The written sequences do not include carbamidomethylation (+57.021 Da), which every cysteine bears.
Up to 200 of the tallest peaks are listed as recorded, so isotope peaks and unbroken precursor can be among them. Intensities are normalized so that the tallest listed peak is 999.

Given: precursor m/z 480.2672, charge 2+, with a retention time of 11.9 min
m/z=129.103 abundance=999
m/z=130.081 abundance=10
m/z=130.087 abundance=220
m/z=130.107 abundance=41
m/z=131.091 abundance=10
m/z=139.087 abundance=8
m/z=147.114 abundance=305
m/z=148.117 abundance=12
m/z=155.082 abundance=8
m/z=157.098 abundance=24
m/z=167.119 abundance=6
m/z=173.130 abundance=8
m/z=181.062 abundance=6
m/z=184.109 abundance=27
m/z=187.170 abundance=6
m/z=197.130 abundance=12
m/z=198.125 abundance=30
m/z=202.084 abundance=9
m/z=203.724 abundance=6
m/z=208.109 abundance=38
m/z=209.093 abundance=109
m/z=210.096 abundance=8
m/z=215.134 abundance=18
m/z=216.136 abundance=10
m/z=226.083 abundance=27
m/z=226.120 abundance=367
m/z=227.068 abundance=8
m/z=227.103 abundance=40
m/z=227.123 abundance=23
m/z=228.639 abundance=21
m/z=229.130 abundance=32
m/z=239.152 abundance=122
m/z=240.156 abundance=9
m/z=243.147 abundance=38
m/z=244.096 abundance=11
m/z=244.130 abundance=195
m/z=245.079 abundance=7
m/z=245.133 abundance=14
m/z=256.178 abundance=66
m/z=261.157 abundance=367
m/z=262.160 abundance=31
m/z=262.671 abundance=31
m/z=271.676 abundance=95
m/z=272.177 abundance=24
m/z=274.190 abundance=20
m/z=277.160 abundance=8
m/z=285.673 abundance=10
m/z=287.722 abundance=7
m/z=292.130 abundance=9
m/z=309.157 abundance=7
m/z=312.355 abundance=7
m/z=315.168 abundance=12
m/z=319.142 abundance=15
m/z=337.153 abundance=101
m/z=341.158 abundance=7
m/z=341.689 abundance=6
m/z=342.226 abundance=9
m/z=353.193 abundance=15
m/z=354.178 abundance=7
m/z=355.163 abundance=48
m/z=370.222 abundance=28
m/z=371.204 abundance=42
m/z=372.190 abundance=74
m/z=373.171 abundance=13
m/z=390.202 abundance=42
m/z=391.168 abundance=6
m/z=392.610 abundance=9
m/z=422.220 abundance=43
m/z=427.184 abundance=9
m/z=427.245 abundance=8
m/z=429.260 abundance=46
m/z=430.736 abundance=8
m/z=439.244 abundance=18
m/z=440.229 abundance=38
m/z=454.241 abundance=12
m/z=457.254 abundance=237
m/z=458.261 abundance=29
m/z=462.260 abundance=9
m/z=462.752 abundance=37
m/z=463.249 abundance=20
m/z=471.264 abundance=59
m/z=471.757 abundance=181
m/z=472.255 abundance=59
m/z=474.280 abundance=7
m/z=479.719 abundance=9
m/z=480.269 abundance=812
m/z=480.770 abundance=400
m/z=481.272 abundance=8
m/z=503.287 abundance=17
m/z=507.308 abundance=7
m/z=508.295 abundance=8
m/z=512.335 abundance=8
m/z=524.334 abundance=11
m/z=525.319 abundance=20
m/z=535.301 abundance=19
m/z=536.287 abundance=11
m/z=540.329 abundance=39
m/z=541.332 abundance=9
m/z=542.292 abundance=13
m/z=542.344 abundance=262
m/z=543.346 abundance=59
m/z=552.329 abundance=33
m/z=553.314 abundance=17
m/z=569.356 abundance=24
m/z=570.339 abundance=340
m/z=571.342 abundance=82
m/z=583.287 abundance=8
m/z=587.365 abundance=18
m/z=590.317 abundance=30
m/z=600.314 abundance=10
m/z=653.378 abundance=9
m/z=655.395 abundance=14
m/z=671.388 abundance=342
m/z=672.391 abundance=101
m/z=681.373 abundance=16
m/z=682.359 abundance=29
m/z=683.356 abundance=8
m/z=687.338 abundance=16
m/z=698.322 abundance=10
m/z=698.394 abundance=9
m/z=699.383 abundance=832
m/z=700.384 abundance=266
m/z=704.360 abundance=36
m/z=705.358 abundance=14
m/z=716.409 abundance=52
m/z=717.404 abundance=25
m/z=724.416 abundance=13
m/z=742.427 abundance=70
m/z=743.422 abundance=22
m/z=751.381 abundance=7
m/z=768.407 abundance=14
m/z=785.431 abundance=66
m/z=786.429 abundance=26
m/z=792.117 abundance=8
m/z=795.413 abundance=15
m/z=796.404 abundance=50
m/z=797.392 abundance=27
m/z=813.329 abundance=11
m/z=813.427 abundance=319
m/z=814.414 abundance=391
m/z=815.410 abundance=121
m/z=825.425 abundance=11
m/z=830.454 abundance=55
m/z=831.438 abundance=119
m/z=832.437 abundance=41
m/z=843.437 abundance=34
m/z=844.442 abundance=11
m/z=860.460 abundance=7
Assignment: VRNSIENK, high
Modified residues: none | Chemical formula: C39H70N14O14 | Calculated monoisotopic mass: 958.5196 Da | Mass error: +0.3 ppm | Matched intensity: 75% | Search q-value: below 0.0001 | Protein match: Protein LSM12 homolog A-like (LOC113491639, A0A7E5V8A1) | Position in protein: 91-98 | Organism: Trichoplusia ni
Assignments:
129.103 → y1-H2O
699.383 → b6
480.269 → p²⁺
480.770 → p²⁺ iso1
261.157 → y2
671.388 → a6
570.339 → b5
813.427 → b7
147.114 → y1
700.384 → b6 iso1
542.344 → a5
457.254 → b4
130.087 → y1-NH3
244.130 → y2-NH3
471.757 → p-NH3²⁺
239.152 → b2-NH3
672.391 → a6 iso1
571.342 → b5 iso1
372.190 → y3-H2O
785.431 → a7
256.178 → b2
472.255 → p-NH3²⁺ iso1
471.264 → p-H2O²⁺
543.346 → a5 iso1
796.404 → b7-NH3
429.260 → a4
422.220 → y7-NH3²⁺
390.202 → y3
130.107 → y1-H2O iso1
440.229 → b4-NH3
243.147 → y2-H2O
704.360 → y6
843.437 → y7-NH3
552.329 → b5-H2O
229.130 → b4²⁺
262.160 → y2 iso1
590.317 → y5
682.359 → b6-NH3
458.261 → b4 iso1
370.222 → b3
226.083 → internal EN-H2O
786.429 → a7 iso1
439.244 → b4-H2O
553.314 → b5-NH3
503.287 → y4
687.338 → y6-NH3
681.373 → b6-H2O
353.193 → b3-NH3
795.413 → b7-H2O
245.133 → y2-NH3 iso1
705.358 → y6 iso1
373.171 → y3-NH3
315.168 → internal NSI
148.117 → y1 iso1
844.442 → y7-NH3 iso1
244.096 → internal EN
131.091 → y1-NH3 iso1
285.673 → b5²⁺
240.156 → b2-NH3 iso1
342.226 → a3
202.084 → internal NS
430.736 → y7²⁺
277.160 → b5-NH3²⁺
481.272 → p²⁺ iso2
683.356 → b6-NH3 iso1
860.460 → y7

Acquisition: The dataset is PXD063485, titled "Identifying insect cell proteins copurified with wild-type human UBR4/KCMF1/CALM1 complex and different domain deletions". The material is from Trichoplusia ni. Sample conditions: strain: High Five cells; material: purified recombinant human UBR4/KCMF1/CALM1 complex with copurified insect proteins; extract: HisTrap affinity and size-exclusion purification. Proteins were proteolysed with trypsin. The fragmentation method was HCD, and the measurements were made on Orbitrap Exploris 480.